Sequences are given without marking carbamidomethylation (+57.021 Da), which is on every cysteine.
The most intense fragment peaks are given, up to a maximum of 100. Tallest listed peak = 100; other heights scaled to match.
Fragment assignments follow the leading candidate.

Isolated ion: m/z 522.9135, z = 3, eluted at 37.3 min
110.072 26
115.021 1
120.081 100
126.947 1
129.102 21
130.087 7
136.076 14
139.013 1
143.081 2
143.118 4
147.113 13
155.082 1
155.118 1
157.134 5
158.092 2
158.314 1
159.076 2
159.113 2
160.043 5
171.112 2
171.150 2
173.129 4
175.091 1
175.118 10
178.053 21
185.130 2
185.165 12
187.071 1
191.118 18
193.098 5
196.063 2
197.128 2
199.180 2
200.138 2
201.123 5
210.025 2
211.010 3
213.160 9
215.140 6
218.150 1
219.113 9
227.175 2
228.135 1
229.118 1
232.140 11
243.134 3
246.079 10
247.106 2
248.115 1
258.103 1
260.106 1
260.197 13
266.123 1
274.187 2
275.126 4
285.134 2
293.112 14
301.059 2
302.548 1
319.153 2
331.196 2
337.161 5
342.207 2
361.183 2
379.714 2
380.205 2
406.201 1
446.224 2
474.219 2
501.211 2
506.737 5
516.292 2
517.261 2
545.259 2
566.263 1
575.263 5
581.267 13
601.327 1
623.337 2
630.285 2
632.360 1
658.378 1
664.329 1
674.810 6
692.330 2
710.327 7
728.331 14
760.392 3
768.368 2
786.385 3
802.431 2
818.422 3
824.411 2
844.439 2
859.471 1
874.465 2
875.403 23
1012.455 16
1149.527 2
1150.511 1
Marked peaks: {"y1 +R": 175.118, "y2 +G": 232.140, "y3 +E": 361.183, "y5 +GY": 581.267, "y6 +F": 728.331, "y7 +F": 875.403, "y8 +H": 1012.455, "y8^2+": 506.737, "y9 +H": 1149.527, "y9^2+": 575.263, "y11^2+ +AQ": 674.810, "y12^2+ +A": 710.327, "b2 +FA": 219.113, "b6": 692.330, "y1-NH3": 158.092, "y9-H2O^2+": 566.263, "y10-H2O^2+": 630.285, "a2": 191.118, "a6": 664.329, "internal AA": 143.081, "internal EG-CO": 159.076, "internal EG": 187.071, "internal QH": 266.123, "internal HH": 275.126, "internal HF": 285.134, "internal YE": 293.112, "internal AQH": 337.161, "internal AQHH": 474.219, "imm. H": 110.072, "imm. F": 120.081, "imm. Y": 136.076}
Candidate: FAAQHHFFGYEGR, probability 0.99
Mods: none | Molecular formula: C74H95N21O18 | Calculated mass: 1565.7164 Da | Matched intensity: 58% | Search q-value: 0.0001 | Residues whose order the peaks leave open: A3-Q4, G9-Y10

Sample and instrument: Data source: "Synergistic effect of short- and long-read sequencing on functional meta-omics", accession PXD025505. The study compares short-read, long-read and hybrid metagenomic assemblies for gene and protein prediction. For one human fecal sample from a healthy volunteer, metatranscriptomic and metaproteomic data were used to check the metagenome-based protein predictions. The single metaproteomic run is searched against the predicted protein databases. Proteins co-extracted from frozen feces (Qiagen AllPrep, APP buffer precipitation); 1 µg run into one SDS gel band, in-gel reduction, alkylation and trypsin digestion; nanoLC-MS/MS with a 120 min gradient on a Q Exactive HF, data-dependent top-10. The sample: organism: human gut metagenome; material: feces; clinical group: healthy; extract: protein fraction from sequential DNA/RNA/protein extraction, in-gel tryptic digest. The sample was digested using trypsin. Mass spectrometer used: Q Exactive HF.